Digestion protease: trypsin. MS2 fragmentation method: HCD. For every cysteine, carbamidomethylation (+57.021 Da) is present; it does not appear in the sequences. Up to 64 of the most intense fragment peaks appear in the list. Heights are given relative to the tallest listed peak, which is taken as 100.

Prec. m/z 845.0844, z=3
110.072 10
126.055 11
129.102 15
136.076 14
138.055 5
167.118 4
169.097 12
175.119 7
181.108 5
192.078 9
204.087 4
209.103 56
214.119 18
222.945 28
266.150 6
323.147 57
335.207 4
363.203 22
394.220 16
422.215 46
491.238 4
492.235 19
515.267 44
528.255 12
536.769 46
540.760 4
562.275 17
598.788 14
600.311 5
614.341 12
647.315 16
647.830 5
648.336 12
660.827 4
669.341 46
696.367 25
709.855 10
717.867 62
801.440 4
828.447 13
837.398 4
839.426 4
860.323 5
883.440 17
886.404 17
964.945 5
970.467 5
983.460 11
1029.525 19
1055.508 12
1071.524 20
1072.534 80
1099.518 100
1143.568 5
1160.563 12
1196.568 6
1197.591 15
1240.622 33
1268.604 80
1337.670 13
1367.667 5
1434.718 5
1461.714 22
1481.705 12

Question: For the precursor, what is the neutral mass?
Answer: 2532.231 Da, obtained as 3 × (m/z − 1.00728).

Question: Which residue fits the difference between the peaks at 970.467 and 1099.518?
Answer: The gap equals 129.051 and corresponds to glutamate (E), which has a residue mass of 129.043.

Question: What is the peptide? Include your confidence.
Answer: VNPFRPGDSEPPPAPGAQR(cit)AQMGR
Assignment confidence: 0.85
Competing matches: VNPFRPGDSEPPPAPGAQ(deam)RAQMGR 0.15
Too few site-determining ions to place the modification firmly.

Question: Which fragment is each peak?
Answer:
- 169.097: int PA
- 175.119: y1
- 214.119: b2
- 266.150: int PPA
- 363.203: int PPPA
- 491.238: y4
- 528.255: y10-NH3(2+)
- 536.769: y10(2+)
- 562.275: y5
- 598.788: b11(2+)
- 614.341: b5
- 647.315: b12(2+)
- 660.827: y13-NH3(2+)
- 669.341: y13(2+)
- 717.867: y14(2+)
- 883.440: b8
- 970.467: b9
- 1055.508: y10-NH3
- 1071.524: a10
- 1072.534: y10
- 1099.518: b10
- 1143.568: y11
- 1160.563: y22(2+)
- 1196.568: b11
- 1240.622: y12
- 1337.670: y13
- 1434.718: y14
- 1461.714: b14

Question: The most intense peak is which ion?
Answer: The annotation at m/z 1099.518 is b10, which stands for the first 10 residues (VNPFRPGDSE), charge 1+.